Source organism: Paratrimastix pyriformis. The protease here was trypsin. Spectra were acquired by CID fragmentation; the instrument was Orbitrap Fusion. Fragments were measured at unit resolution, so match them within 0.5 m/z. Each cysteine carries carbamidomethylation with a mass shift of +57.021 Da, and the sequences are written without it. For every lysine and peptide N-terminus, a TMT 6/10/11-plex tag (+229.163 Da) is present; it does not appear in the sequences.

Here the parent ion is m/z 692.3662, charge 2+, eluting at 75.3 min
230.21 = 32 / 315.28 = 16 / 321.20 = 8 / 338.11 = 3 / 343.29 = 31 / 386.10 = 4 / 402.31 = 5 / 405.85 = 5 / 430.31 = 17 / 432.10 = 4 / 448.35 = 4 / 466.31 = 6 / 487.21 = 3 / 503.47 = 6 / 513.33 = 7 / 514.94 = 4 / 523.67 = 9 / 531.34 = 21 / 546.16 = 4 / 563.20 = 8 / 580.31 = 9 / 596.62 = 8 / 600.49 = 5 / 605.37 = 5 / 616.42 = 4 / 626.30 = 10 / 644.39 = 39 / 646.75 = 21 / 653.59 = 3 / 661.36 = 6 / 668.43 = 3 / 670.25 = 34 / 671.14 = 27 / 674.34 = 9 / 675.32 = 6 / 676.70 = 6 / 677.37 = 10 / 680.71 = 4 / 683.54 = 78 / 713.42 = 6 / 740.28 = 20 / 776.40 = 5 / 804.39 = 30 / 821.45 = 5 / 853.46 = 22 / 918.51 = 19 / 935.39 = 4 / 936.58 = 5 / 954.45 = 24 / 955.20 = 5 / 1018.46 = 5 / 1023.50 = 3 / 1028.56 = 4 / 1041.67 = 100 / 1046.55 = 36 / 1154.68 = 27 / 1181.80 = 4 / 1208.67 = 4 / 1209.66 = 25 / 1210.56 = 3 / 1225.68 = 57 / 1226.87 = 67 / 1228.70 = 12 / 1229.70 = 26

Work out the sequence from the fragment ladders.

With m/z 692.3662 and charge 2+, the precursor has a neutral mass of 1382.718 Da.

y ladder as read from the C-terminus, with water plus a proton (19.018) as the base:
y2 338.11: +319.09 = tentatively R + Y, order unknown
y3 466.31: +128.20 = Q
y4 580.31: +114.00 = N
y5 740.28: +159.97 = C(+57.02)
y6 853.46: +113.18 = L/I
y7 954.45: +100.99 = T
y8 1041.67: +87.22 = S
Gap from the last y ion to MH+: 342.06 = L/I with the terminal +229.16

b ladder as read from the N-terminus, with a proton (1.007) as the base:
b1 343.29: +342.28 = L/I with the terminal +229.16
b2 430.31: +87.02 = S
b3 531.34: +101.03 = T
b4 644.39: +113.05 = L/I
b5 804.39: +160.00 = C(+57.02)
b6 918.51: +114.12 = N
b7 1046.55: +128.04 = Q
b8 1209.66: +163.11 = Y
End of the b ladder to MH+ - H2O: 156.05 = R

Record: peptide LSTLCNQYR, matched; mass 1382.718 Da, calculated. Telling L from I takes more than these masses.

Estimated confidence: 99%
Annotation:
- y8, 1041.67
- prec-H2O^2, 683.54
- b4, 644.39
- b7, 1046.55
- b1, 343.29
- b5, 804.39
- b8, 1209.66
- y7, 954.45
- y6, 853.46
- b3, 531.34
- y5, 740.28
- b6, 918.51
- b2, 430.31
- a1, 315.28
- y4, 580.31
- y4-NH3, 563.20
- y2-NH3, 321.20
- b3-H2O, 513.33
- a3, 503.47
- y3, 466.31
- y7-H2O, 936.58
- a2, 402.31
- b7-H2O, 1028.56
- a4, 616.42
- b8 M+1, 1210.56
- y8-H2O, 1023.50
- y2, 338.11